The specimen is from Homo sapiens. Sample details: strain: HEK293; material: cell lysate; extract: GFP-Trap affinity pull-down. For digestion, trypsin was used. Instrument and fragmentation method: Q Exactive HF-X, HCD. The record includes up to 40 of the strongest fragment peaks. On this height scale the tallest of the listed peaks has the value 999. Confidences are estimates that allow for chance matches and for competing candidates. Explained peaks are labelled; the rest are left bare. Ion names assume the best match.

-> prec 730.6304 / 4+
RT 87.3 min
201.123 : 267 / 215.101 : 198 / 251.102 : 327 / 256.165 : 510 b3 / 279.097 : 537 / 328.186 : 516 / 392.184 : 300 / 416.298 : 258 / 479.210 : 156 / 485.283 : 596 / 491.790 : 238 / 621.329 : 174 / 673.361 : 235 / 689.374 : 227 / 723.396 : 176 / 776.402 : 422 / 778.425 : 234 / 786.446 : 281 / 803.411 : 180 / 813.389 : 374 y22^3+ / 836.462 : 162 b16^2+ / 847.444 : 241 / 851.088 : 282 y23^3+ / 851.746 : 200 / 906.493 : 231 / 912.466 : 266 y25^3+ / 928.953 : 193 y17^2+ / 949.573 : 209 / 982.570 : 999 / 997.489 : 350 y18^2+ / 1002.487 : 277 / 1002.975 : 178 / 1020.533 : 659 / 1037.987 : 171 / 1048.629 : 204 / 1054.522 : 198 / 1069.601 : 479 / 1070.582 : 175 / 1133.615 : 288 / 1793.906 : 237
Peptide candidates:
- AIALIAEMIHTASLVHDDVIDDASSRR: 90%
PTMs: none | Monoisotopic mass: 2918.4920 Da | Precursor error: +0.2 ppm | Explained intensity: 18% | Bond coverage: 7 of 26 | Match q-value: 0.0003 | Protein match: All trans-polyprenyl-diphosphate synthase PDSS1 (PDSS1, Q5T2R2) | Residues: 164-190 | Protein's organism: Homo sapiens | Measured neutral mass: 2918.492 Da
Probably co-isolated: VDLLNQEIEFLK [z=2] - b2 215.101, b3 328.186, y7 906.493, y8 1020.533, y9 1133.615